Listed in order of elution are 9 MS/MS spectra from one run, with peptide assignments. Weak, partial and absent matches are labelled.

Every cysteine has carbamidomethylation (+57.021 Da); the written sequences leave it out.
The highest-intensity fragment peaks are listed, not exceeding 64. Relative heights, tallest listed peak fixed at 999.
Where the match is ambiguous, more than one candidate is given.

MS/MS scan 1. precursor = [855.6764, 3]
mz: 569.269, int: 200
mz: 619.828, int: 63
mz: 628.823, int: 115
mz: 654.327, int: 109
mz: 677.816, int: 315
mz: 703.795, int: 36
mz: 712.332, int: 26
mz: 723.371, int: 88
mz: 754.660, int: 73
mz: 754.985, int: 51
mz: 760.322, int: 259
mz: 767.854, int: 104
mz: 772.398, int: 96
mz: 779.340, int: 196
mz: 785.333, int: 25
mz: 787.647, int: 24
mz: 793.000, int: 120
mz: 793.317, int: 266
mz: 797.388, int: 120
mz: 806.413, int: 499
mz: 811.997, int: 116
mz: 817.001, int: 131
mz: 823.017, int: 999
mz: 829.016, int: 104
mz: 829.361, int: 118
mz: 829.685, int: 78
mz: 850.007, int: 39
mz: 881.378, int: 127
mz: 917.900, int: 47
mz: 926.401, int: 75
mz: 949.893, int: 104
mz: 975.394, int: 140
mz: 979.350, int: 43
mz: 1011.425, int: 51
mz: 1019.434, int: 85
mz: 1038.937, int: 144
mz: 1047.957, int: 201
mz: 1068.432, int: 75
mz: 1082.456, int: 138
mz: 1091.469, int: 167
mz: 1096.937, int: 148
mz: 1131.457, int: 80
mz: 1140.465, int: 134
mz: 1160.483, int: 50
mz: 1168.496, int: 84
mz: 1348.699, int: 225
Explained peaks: y5 569.269, y8 979.350, y11++ 703.795, y14++ 881.378, y16++ 975.394, y18++ 1068.432, y19++ 1096.937, y20++ 1140.465, y22+++ 811.997, y13-H3PO4++ 767.854, y16-H3PO4++ 926.401, y18-H3PO4++ 1019.434, y19-H3PO4++ 1047.957, y20-H3PO4++ 1091.469, y20-H2O++ 1131.457, y22-H3PO4++ 1168.496, b15-NH3++ 785.333, b18-H3PO4++ 949.893, p-H3PO4+++ 823.017, p-NH3+++ 850.007
Best hit: MGPSGGEGMEPERRDS(+79.97)QDGSSYR - 0.90
Elemental formula: C97H154N33O43PS2 | Cleavages seen: 9 of 22 | Order taken from the database: G2-P3, G6-E7, G8-M9, E10-E12, R13-D15, S16-D18, G19-R23

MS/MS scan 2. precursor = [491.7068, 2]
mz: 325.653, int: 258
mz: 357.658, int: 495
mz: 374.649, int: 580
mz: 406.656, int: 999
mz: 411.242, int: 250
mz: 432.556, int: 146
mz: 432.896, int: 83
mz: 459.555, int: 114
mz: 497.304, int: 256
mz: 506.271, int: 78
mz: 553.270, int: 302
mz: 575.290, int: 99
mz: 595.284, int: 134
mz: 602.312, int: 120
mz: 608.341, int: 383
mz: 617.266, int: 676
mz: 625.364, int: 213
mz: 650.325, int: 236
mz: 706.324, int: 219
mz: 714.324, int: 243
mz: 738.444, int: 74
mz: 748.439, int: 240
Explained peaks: nothing assigned
Best hit: not identified

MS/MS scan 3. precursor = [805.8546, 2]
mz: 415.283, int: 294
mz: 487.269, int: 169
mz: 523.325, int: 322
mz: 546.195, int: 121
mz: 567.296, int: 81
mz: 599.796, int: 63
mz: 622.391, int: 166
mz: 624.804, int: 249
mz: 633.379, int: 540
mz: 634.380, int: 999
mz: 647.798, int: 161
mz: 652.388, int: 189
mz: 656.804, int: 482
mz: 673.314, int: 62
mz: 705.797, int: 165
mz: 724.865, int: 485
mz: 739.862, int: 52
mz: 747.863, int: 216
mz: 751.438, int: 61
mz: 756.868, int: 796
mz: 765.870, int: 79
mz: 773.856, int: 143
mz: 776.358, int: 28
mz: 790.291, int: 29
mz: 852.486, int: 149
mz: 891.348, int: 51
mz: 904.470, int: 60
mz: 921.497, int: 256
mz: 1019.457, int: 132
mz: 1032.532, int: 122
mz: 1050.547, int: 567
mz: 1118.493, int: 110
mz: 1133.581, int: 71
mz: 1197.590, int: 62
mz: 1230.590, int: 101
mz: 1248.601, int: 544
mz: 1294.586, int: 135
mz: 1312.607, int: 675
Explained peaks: y4 523.325, y5 622.391, y6 751.438, y7 852.486, y11++ 705.797, y8-H3PO4 921.497, y9-H3PO4 1050.547, y10-H3PO4 1197.590, y11-H3PO4 1312.607, y11-H3PO4++ 656.804, b8-H3PO4 891.348, p-H3PO4++ 756.868, p-CH4SO++ 773.856
Best hit: TVDM(+15.99)ES(+79.97)TEVFTKK - 0.95
Elemental formula: C65H108N15O28PS | Cleavages seen: 5 of 12 | Order taken from the database: T1-V2, D3-S6, F10-K13

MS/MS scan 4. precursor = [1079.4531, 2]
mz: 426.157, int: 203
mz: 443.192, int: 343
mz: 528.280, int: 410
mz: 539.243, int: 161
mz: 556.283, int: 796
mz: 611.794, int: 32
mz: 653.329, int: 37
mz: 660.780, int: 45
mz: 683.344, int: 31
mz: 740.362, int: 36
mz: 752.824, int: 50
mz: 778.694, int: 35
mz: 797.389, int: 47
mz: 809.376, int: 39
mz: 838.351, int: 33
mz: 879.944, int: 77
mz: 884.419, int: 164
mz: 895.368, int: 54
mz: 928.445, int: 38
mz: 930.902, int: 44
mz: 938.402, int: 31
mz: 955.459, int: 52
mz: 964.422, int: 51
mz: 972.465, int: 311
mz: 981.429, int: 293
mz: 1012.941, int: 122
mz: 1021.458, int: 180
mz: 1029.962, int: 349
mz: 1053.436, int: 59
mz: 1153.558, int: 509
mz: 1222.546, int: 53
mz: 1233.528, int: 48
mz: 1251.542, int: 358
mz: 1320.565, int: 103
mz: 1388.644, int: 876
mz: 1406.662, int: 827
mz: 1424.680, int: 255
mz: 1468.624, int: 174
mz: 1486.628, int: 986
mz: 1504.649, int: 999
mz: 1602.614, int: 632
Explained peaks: nothing assigned
Best hit: no reliable match

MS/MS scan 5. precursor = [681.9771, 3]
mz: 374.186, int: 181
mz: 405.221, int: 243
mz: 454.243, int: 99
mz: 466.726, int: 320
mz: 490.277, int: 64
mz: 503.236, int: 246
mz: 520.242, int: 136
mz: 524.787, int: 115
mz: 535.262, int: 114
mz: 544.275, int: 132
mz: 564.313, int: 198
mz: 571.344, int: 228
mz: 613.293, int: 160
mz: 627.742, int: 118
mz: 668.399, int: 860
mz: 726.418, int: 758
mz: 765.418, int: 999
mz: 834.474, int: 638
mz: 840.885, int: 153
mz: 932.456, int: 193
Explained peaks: y5 571.344, y6 668.399, y8 932.456, y8++ 466.726, b3 405.221, y8-H3PO4 834.474, b5-H2O 613.293
Best hit: EKFPEFCSSPS(+79.97)PPVEVK - 0.90
Elemental formula: C89H135N20O31PS | Cleavages seen: 4 of 16 | Order taken from the database: E1-F3, P4-S9, P10-S11, P13-K17

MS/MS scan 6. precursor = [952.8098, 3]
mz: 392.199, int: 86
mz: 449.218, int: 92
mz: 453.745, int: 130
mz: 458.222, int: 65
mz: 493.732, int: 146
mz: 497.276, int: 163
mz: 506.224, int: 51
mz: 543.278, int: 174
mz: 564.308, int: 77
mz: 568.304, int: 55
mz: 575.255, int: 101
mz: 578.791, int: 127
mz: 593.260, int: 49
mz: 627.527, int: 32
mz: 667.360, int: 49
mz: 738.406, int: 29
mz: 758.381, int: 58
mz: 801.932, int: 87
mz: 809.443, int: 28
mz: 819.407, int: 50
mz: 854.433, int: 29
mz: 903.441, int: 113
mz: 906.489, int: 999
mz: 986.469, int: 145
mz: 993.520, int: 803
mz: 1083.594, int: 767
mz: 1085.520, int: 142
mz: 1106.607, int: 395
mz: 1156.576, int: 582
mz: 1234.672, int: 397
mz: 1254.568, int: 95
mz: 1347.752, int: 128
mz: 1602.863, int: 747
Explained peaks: y7 667.360, y8 738.406, y9 809.443, y10 906.489, y10++ 453.745, y11 993.520, y12 1106.607, y13 1234.672, y14 1347.752, y17 1602.863, y17++ 801.932, y24++ 1083.594, b15 1254.568, b5-H3PO4 392.199, b6-H3PO4 449.218, b8-H3PO4 593.260, b13-H3PO4 986.469, b14-H3PO4 1085.520, b15-H3PO4 1156.576
Best hit: S(+79.97)PPGAGGSPPGAAVAPSALQLSPAAAAAAAHR - 0.70 / SPPGAGGS(+79.97)PPGAAVAPSALQLSPAAAAAAAHR - 0.15
The doubt is over which residue is modified.

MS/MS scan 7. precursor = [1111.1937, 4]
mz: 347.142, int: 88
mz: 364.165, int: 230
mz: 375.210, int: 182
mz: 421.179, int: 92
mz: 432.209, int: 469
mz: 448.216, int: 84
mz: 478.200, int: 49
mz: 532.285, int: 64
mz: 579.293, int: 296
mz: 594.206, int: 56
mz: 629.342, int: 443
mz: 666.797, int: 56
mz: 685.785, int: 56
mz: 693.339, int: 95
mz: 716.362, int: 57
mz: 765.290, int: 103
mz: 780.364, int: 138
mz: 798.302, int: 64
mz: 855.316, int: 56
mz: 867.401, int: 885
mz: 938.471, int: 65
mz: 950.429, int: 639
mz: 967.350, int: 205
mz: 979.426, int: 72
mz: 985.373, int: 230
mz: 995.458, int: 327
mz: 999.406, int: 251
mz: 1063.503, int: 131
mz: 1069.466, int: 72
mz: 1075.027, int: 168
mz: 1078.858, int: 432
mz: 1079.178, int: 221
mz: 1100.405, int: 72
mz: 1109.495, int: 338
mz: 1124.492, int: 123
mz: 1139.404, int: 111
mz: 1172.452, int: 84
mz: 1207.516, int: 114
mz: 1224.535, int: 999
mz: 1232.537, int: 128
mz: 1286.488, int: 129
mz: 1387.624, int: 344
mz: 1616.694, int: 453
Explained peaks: nothing assigned
Best hit: not identified

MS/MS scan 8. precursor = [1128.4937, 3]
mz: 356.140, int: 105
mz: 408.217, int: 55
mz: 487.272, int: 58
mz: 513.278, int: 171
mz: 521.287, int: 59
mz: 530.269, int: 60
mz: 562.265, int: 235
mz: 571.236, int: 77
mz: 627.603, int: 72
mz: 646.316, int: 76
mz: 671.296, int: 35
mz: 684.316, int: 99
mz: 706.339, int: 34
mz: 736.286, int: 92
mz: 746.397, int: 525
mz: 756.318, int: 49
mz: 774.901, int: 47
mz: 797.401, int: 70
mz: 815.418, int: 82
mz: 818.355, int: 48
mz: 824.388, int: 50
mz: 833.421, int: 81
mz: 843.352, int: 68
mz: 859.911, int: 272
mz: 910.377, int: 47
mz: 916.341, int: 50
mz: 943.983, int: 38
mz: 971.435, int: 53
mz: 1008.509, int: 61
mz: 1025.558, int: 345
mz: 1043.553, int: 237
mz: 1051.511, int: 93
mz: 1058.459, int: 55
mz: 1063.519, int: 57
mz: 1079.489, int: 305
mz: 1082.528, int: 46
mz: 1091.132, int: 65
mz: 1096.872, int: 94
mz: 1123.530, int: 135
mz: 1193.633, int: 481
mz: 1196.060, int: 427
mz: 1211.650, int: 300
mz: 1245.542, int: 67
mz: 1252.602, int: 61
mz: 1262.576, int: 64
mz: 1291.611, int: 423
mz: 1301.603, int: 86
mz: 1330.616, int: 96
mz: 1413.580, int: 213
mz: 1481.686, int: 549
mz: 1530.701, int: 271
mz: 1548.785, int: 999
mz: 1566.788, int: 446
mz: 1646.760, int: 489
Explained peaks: y4 521.287, y6 746.397, y9 1123.530, y9++ 562.265, y11 1291.611, y11++ 646.316, y14 1646.760, y23++ 1301.603, y7-H3PO4 815.418, y7-H3PO4++ 408.217, y9-H3PO4 1025.558, y9-H3PO4++ 513.278, y11-H3PO4 1193.633, y14-H3PO4 1548.785, y14-H3PO4++ 774.901, y19-H3PO4++ 1051.511, y22-H3PO4++ 1196.060, y23-H3PO4++ 1252.602, b7-H3PO4 684.316, b8-H3PO4 797.401
Best hit: LLGSS(+79.97)EDLSSDSESHLPEEPAPLS(+79.97)PQQAFR - 0.45 / LLGS(+79.97)SEDLSSDSESHLPEEPAPLS(+79.97)PQQAFR - 0.45
The doubt is over which residue is modified.

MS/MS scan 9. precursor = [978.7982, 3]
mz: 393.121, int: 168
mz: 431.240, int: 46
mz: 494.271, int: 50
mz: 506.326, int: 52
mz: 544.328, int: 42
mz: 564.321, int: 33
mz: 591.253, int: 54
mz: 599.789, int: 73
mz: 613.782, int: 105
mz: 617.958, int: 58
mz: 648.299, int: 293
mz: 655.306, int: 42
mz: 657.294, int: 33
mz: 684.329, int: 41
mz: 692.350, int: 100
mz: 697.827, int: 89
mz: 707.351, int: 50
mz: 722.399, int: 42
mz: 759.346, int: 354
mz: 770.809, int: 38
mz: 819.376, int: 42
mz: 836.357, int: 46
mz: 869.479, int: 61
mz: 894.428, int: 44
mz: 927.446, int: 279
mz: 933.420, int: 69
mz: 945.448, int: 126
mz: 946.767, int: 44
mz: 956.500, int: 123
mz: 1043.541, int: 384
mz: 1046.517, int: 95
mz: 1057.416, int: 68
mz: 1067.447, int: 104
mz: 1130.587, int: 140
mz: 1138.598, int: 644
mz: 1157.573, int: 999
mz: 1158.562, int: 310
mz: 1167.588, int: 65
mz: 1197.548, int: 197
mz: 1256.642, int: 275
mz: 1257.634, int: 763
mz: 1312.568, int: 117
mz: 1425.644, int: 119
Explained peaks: y4 506.326, y6 722.399, y7 869.479, y8 956.500, y9 1043.541, y10 1157.573, y11 1256.642, y20++ 1138.598, b8-H3PO4 927.446, b12-H3PO4++ 697.827, int(PNT(+79.97)PLR) 759.346
Best hit: S(+79.97)VPNT(+79.97)PLRPNQQSVVNSSFSELFVK - 0.85 / other - 0.15
Elemental formula: C123H198N34O45P2 | Cleavages seen: 8 of 24 | Order taken from the database: S1-T5, P6-V14, S20-E21, L22-K25

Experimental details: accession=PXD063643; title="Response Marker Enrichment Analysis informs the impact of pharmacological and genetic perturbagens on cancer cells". The sample was obtained from Homo sapiens. This study builds and validates an enrichment method, Response Marker Enrichment Analysis, for inferring the effects of drugs on cancer cells from proteomics data. In this phosphoproteomics set, three acute myeloid leukaemia cell lines (P31/FUJ, MV4-11, HL-60) were treated with cytarabine for 2, 6 or 24 hours or left as controls, in triplicate, to build compound activity marker signatures. The sample: strain: P31/FUJ; material: acute myeloid leukaemia cell line cells; health: acute myeloid leukaemia; treatment: cytarabine; dose: 2 µM; time: 6 h; extract: phosphopeptide enrichment (TiO2). enzyme=trypsin. Tandem mass spectra were obtained on Q Exactive.